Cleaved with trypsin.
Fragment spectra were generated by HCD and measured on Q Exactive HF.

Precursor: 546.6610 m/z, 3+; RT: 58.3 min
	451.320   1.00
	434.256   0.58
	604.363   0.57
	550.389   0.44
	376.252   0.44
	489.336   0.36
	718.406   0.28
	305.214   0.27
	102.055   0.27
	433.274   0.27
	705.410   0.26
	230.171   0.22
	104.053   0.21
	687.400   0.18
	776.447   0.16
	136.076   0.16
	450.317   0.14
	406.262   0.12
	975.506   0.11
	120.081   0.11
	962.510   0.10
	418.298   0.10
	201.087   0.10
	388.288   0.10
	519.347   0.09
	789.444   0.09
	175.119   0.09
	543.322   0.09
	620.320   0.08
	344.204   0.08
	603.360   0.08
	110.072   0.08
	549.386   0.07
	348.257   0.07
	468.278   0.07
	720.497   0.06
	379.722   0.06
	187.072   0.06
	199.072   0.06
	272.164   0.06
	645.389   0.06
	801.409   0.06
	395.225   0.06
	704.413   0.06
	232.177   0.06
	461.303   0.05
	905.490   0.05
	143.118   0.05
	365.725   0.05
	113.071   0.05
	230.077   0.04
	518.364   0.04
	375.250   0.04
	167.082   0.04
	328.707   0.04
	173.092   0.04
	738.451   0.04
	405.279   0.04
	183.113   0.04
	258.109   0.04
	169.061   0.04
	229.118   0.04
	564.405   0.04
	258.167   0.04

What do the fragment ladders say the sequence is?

The precursor at m/z 546.6610 with charge 3+ has a neutral mass of 1636.961 Da.

y series | from C-terminus | start H2O + H+ (19.018):
y1 451.320: +432.302 = K(+304.21)
y2 550.389: +99.069 = V
y4 720.497: +170.108 = possibly A + V, or G + L/I
Between the last y ion and the whole peptide (MH+): 917.47 = a gap (residues unknown)

b series, N-terminal residue first, counted from a proton (1.007):
b1 376.252: +375.245 = A with the terminal +304.21
b2 489.336: +113.084 = L/I
b3 604.363: +115.027 = D
b4 718.406: +114.043 = N
b5 789.444: +71.038 = A
b? 975.506: +186.062 = possibly W, or A + D, or E + G
End of the b ladder to MH+ - H2O: 644.45 = a gap (residues unknown)

Joining the ladders at b 789.444 and y 720.497: 129.03 = E
Joining the ladders at b 975.506 and y 720.497: 57.03 = G
Joining the ladders at b 975.506 and y 550.389: 113.08 = L/I

The peptide matched here is (+304.21)-AIDNAEGLVK(+304.21); its mass is calculated as 1636.965 Da. The steps do not tell L from I, so the letters chosen there are not shown by the ladders.

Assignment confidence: firm, 99%
Peaks accounted for: [(102.055, "Imm-E"), (258.109, "internal-AEG"), (305.214, "intact tag"), (348.257, "a1"), (376.252, "b1"), (451.320, "y1"), (489.336, "b2"), (550.389, "y2"), (604.363, "b3"), (718.406, "b4"), (720.497, "y4"), (789.444, "b5"), (975.506, "b7")]